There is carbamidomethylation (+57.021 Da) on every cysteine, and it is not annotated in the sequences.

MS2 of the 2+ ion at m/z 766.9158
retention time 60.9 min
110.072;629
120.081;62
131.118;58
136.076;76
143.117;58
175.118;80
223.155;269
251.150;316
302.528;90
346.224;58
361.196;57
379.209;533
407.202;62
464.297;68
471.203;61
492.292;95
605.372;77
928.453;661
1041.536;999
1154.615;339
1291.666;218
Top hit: LQHLLGGIEAYYR
Certainty: probable
Modified residues: none
Precursor mass error: +1.5 ppm
Share of listed intensity explained: 91%
Bond coverage: 5 of 12
Precursor neutral mass: 1531.817 Da
Residues the ladder does not order: L1-Q2, G6-Y12
Fragment assignments: y9 1041.54, y8 928.45, imm(H) 110.07, b3 379.21, y10 1154.62, internal HL 251.15, internal HL-CO 223.16, y11 1291.67, b4 492.29, y1 175.12, b5 605.37, imm(Y) 136.08, a4 464.30, b3-H2O 361.20

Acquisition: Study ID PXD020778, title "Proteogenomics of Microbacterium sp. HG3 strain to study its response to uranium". organism=Microbacterium sp. Recorded for this sample: strain: HG3. The peptides come from proteins digested with trypsin. Analysis was carried out on Q Exactive HF.